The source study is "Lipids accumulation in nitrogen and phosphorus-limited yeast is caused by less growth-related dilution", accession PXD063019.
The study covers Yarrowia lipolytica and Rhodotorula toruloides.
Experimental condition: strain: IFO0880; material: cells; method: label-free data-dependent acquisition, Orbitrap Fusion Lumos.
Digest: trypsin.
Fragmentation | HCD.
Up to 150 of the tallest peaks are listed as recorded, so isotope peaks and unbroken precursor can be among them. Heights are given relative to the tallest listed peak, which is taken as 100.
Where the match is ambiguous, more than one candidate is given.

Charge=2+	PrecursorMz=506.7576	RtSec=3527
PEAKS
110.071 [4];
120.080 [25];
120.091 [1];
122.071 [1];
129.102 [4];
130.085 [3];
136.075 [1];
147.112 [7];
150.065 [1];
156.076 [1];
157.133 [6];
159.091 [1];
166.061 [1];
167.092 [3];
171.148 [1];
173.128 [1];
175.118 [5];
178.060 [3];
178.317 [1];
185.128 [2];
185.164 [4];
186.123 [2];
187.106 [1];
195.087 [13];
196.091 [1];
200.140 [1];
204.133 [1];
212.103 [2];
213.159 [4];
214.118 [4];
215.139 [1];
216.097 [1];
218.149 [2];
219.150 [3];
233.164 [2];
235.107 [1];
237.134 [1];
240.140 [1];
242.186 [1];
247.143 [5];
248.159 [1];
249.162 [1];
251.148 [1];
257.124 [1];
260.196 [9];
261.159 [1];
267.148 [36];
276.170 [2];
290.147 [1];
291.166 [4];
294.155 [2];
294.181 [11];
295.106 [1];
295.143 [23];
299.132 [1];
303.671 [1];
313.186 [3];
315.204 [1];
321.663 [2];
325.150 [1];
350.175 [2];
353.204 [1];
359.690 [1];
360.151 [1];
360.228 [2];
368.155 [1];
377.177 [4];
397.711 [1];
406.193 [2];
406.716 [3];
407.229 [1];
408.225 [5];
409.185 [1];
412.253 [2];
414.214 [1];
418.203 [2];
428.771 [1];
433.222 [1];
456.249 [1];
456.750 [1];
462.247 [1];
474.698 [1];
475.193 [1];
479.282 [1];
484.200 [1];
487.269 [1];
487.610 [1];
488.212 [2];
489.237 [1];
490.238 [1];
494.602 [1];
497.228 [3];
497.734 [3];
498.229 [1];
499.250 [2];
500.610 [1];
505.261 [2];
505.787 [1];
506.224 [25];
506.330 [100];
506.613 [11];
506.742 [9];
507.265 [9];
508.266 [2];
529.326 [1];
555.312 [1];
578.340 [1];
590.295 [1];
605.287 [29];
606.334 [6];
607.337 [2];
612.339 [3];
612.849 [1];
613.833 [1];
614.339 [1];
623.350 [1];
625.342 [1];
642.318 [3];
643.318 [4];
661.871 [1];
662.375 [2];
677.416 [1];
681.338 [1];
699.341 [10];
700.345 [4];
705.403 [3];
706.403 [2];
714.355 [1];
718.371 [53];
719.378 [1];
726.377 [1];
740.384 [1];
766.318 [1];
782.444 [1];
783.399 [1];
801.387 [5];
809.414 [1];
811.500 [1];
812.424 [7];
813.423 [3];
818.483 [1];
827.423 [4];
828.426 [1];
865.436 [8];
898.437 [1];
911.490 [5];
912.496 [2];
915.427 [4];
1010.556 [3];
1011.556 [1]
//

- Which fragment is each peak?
  175.118 -> y1 +R, 290.147 -> y2 +D, 377.177 -> y3 +S, 605.287 -> y5 +VE, 718.371 -> y6 +L, 359.690 -> y6²⁺, 865.436 -> y7 +F, 433.222 -> y7²⁺, 295.143 -> b2 +FF, 408.225 -> b3 +L, 360.151 -> y3-NH3, 488.212 -> y4-H2O, 267.148 -> a2, 185.164 -> int LV-CO, 213.159 -> int LV, 233.164 -> int FL-CO, 261.159 -> int FL, 360.228 -> int FLV, 120.080 -> immonium F, 719.378 -> y6 M+1

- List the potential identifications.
    FFLVESDR (confidence 95%)
Probable co-eluting peptide: GHVNVVVIGHVDSGK [z=3] - 147.112 -> y1, 195.087 -> b2, 204.133 -> y2, 291.166 -> y3, 294.155 -> b3, 406.193 -> y4, 505.261 -> y5, 507.265 -> b5, 606.334 -> b6, 642.318 -> y6, 699.341 -> y7, 705.403 -> b7, 812.424 -> y8, 818.483 -> b8, 911.490 -> y9, 1010.556 -> y10